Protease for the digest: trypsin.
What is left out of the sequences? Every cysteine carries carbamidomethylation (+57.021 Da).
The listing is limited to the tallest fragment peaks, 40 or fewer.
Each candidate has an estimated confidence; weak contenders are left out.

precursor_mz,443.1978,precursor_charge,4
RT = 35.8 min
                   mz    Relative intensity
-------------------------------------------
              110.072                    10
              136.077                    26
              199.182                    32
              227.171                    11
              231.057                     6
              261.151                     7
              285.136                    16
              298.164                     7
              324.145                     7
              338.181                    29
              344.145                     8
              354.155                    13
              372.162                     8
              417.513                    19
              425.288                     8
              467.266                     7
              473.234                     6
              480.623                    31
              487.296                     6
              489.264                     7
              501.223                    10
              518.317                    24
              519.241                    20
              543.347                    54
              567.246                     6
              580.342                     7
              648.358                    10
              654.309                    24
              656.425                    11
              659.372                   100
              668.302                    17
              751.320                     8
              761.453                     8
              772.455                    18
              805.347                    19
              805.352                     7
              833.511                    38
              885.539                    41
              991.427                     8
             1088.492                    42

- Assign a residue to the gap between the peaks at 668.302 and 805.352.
  The residue mass of histidine (H) is 137.059, which matches the gap of 137.050.

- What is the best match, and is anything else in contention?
  #1 FHSFYPWHTGGDYR - 99%

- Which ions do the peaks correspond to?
  110.072 imm. H; 136.077 imm. Y; 285.136 b2; 338.181 y2; 354.155 b3-H2O; 372.162 b3; 501.223 b4-H2O; 519.241 b4; 567.246 y5; 668.302 y6; 805.352 y7; 991.427 y8; 1088.492 y9

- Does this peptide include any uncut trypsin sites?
  None present.

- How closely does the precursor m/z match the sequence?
  The m/z should be 443.2009 in theory, so the error is -7.1 ppm.

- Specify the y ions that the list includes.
  y2, y5, y6, y7, y8 and y9.